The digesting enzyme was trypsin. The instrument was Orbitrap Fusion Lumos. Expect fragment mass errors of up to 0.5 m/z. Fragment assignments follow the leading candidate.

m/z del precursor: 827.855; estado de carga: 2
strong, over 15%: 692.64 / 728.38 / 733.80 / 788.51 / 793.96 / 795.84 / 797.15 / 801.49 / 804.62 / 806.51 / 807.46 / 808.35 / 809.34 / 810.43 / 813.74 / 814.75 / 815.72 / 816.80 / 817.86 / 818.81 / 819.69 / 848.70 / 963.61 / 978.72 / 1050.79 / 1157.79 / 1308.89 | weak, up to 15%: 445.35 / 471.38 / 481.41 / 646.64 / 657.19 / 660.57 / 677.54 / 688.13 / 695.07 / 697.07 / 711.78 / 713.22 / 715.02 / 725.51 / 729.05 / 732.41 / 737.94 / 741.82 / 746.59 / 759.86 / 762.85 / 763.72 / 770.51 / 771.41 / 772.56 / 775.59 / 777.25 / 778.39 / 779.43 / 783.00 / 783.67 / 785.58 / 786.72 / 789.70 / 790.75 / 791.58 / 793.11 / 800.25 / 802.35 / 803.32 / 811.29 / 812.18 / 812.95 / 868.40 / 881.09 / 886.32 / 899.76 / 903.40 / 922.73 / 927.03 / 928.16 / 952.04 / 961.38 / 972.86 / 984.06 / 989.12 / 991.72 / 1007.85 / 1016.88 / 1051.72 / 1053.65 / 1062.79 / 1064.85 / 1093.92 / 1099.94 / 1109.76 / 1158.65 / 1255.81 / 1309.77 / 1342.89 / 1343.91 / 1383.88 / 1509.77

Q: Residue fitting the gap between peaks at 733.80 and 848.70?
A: That is a gap of 114.90, so it matches aspartate (D) (residue mass 115.03).

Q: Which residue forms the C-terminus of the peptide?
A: Arginine (R)

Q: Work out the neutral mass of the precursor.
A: 1653.695 Da, the result of (m/z minus 1.00728) times 2.

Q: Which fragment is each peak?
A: 692.64 (y5), 922.73 (y7 +DD), 1050.79 (y8 +Q), 1308.89 (y10 +EE), 733.80 (b5), 848.70 (b6 +D), 963.61 (b7 +D), 1255.81 (b9 +YE), 1383.88 (b10 +Q), 1509.77 (y11-NH3), 1109.76 (b8-NH3), 818.81 (prec-H2O++), 1051.72 (y8 iso1), 1309.77 (y10 iso1)

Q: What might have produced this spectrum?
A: KW[Dioxidation]EEQDDYEQPR, fairly high

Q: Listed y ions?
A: y5, y7, y8 and y10.

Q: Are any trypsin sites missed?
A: Number missed: 1, directly after K1.